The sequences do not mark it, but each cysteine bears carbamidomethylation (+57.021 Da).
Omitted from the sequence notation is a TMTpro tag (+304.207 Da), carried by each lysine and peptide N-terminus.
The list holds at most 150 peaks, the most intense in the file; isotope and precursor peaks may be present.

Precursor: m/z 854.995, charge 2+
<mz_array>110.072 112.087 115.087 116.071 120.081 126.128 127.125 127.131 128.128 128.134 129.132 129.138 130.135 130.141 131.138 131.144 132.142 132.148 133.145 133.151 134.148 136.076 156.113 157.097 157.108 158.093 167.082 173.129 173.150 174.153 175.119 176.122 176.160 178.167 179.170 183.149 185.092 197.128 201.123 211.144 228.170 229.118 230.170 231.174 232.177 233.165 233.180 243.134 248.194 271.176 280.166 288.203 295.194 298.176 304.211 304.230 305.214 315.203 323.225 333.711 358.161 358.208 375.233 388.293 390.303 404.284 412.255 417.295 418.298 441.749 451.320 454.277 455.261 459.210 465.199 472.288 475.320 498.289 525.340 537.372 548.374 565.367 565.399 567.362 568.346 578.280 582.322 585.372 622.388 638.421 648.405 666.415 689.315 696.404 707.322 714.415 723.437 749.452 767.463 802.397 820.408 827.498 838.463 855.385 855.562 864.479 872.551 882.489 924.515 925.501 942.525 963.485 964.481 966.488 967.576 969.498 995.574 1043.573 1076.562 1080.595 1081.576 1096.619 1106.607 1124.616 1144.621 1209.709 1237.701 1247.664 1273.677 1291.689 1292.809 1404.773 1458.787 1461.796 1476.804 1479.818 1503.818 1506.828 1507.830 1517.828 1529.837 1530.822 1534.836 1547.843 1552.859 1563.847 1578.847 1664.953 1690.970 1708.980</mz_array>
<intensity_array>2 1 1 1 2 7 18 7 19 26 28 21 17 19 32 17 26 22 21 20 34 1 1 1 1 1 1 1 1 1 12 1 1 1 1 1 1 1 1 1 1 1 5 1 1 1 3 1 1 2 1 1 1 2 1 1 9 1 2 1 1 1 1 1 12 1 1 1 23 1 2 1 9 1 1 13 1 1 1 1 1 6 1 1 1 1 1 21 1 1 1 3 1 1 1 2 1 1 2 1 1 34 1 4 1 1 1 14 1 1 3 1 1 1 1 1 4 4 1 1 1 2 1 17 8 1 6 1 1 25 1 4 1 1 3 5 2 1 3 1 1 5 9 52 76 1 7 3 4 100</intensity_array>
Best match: IFTTDLEIPSLR
Estimated confidence: 99%
Modified residues: only the fixed ones | Molecular formula: C72[13C]7H130N16[15N]2O23 | Intensity explained: 76% | Organism: Python bivittatus | Precursor neutral mass: 1707.975 Da | Order taken from the database: none
Peak assignments: imm(R-NH3) = 112.087, imm(F) = 120.081, reporter = 126.128, reporter = 127.125, reporter = 127.131, reporter = 128.128, reporter = 128.134, reporter = 129.132, reporter = 129.138, reporter = 130.135, reporter = 130.141, reporter = 131.138, reporter = 131.144, reporter = 132.142, reporter = 132.148, reporter = 133.145, reporter = 133.151, reporter = 134.148, int. PS-CO = 157.097, y1-H2O = 157.108, y1-NH3 = 158.093, int. PS-H2O = 167.082, int. SL-CO = 173.129, y1 = 175.119, y1 iso1 = 176.122, int. IP-CO = 183.149, int. PS = 185.092, int. SL = 201.123, int. IP = 211.144, int. DL = 229.118, int. LE = 243.134, y2-NH3 = 271.176, int. IPS-H2O = 280.166, y2 = 288.203, int. IPS = 298.176, whole tag = 305.214, int. DLE = 358.161, y3-NH3 = 358.208, y3 = 375.233, a1 = 390.303, b1 = 418.298, y4-H2O = 454.277, y4-NH3 = 455.261, int. TDLE = 459.210, int. FTTD = 465.199, y4 = 472.288, a2 = 537.372, b2 = 565.367, y5-H2O = 567.362, y5-NH3 = 568.346, y5 = 585.372, a3 = 638.421, b3-H2O = 648.405, b3 = 666.415, y6-H2O = 696.404, y6 = 714.415, b4-H2O = 749.452, b4 = 767.463, y7 = 827.498, b5-H2O = 864.479, b5 = 882.489, y8-H2O = 924.515, y8-NH3 = 925.501, y8 = 942.525, a6 = 967.576, b6 = 995.574, y9 = 1043.573, a7 = 1096.619, b7-H2O = 1106.607, b7 = 1124.616, y10 = 1144.621, a8 = 1209.709, b8 = 1237.701, y11-H2O = 1273.677, y11 = 1291.689, precursor = 1708.980

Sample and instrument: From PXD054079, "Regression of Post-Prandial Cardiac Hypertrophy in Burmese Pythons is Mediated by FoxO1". The sample was sourced from Python bivittatus. Conditions of this sample: material: heart ventricle tissue; mixed: pooled feeding timepoints (TMT multiplex). Protein cleavage by trypsin. Recorded on Q Exactive HF-X. Fragment m/z values are singly charged equivalents where a charge could be assigned, and as recorded otherwise.